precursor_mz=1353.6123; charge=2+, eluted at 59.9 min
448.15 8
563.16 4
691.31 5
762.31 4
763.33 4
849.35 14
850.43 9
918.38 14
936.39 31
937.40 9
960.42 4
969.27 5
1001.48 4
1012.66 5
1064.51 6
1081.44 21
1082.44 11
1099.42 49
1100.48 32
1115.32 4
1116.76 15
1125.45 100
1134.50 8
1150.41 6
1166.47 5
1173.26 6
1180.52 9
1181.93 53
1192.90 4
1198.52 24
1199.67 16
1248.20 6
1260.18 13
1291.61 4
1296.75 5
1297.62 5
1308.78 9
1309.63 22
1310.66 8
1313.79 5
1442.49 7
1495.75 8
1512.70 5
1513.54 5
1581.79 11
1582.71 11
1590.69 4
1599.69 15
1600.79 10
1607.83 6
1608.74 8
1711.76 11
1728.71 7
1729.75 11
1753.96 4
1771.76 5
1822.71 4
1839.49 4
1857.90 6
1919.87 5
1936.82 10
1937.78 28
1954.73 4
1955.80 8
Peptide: none found
Measured neutral mass: 2705.210 Da

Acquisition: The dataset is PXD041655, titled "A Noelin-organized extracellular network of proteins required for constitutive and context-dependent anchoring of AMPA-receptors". Organisms in this study: Mus musculus and Rattus norvegicus. The sample: method: Orbitrap Elite, nanoLC-MS/MS, CID top-10, positive; genotype: wild type; treatment: affinity purification with anti-His-tag antibody. The proteins were cleaved with trypsin. The technique used to fragment the peptides was CID. Fragment tolerance: 0.5 m/z.